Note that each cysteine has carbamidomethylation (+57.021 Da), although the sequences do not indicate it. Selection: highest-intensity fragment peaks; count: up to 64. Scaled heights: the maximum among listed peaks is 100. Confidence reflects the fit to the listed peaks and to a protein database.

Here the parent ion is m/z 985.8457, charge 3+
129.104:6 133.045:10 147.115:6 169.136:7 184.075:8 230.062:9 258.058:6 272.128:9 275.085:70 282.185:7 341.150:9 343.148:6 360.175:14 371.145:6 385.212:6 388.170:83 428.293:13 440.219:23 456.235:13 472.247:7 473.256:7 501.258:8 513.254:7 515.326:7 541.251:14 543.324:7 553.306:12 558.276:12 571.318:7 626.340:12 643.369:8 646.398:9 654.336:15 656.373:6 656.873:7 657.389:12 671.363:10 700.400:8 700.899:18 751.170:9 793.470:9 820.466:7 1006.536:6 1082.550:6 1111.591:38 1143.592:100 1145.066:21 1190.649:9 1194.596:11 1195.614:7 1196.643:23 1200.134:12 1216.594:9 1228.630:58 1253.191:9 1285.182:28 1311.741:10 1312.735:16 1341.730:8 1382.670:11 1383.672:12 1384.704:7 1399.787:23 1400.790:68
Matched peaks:
m/z 147.115: y1
m/z 428.293: y4
m/z 515.326: y5
m/z 820.466: y8
m/z 1006.536: y10
m/z 1194.596: y12
m/z 1382.670: y14
m/z 646.398: b6
m/z 793.470: b7
m/z 129.104: y1-H2O
m/z 1383.672: y14 iso1
Sequences that fit:
#1 SKLAFVFPGQGSQIIGMGMDAYAASPIAK | 0.90
Mods: none; Molecular formula: C134H211N33O38S2; Calculated monoisotopic mass: 2954.5034 Da; Mass error: +4.0 ppm; Bond coverage: 9 of 28; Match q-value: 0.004; Protein: Malonyl CoA-acyl carrier protein transacylase (fabD, A0A1D2KXC7); Position in protein: 2-30; Residues the ladder does not order: S1-V6, P8-I15, G16-M17, G18-M19, D20-A21, Y22-A24, P26-A28

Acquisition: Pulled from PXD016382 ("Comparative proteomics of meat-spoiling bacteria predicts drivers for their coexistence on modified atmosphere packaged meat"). The sample: material: bacterial cells; medium: meat simulation medium; time: exponential growth phase. Proteolysis was carried out with trypsin. Spectra from Q Exactive HF-X, fragmentation method HCD.